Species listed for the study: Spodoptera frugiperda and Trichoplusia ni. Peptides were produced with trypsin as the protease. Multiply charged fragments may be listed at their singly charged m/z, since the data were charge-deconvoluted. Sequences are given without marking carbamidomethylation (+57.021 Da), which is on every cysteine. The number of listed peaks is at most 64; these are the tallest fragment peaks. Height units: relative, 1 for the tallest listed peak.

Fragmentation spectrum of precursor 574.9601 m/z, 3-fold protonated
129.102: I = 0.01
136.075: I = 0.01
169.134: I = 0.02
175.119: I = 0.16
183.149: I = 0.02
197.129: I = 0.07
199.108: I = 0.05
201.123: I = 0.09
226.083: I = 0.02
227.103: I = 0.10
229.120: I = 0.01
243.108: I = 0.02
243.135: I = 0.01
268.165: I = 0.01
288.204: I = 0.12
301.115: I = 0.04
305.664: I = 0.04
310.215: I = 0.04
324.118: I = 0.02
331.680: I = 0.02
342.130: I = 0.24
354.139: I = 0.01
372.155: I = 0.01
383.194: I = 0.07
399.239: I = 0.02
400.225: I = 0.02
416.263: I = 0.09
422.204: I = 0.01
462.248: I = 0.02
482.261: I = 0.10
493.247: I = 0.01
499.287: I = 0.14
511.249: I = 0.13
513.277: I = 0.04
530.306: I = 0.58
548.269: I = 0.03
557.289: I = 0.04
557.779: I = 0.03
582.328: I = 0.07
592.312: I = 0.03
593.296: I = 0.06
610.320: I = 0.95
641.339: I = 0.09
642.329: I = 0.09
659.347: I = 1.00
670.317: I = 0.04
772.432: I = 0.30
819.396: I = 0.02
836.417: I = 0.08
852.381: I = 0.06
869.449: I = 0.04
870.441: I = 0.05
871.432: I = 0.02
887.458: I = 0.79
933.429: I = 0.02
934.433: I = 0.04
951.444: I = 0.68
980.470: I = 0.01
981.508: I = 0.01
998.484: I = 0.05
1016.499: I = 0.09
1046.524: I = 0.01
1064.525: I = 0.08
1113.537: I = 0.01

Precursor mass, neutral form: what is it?
1721.858 Da, the result of (m/z minus 1.00728) times 3.

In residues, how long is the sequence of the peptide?
The peptide is 15 residues long.

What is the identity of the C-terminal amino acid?
Residue: arginine (R).

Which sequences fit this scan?
VPIGDQPEDIENQIR
P(correct): 98%

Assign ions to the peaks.
169.134 a2; 175.119 y1; 197.129 b2; 199.108 internal PE-CO; 201.123 internal DI-CO; 227.103 internal PE; 229.120 internal DI; 243.108 internal NQ; 243.135 internal IE; 268.165 internal PIG; 288.204 y2; 301.115 internal GDQ; 310.215 b3; 324.118 internal PED-H2O; 342.130 internal PED; 354.139 internal ENQ-H2O; 372.155 internal ENQ; 383.194 internal PIGD; 399.239 y3-NH3; 416.263 y3; 482.261 b5; 511.249 internal PIGDQ; 513.277 y4-NH3; 530.306 y4; 548.269 y9-H2O^2; 582.328 a6; 592.312 b6-H2O; 593.296 b6-NH3; 610.320 b6; 641.339 y5-H2O; 642.329 y5-NH3; 659.347 y5; 670.317 y11-NH3^2; 772.432 y6; 819.396 b8-NH3; 836.417 b8; 869.449 y7-H2O; 870.441 y7-NH3; 887.458 y7; 933.429 b9-H2O; 951.444 b9; 998.484 y8-H2O; 1016.499 y8; 1046.524 b10-H2O; 1064.525 b10

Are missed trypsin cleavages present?
There are none.

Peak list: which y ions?
y1, y2, y3, y4, y5, y6, y7 and y8.

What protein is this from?
dynamin GTPase (LOC118263432, A0A9R0EG56, Spodoptera frugiperda), residues 153 to 167 (not unique: other genes encoding it, 1).

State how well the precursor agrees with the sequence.
0.0 ppm, based on a calculated m/z of 574.9601.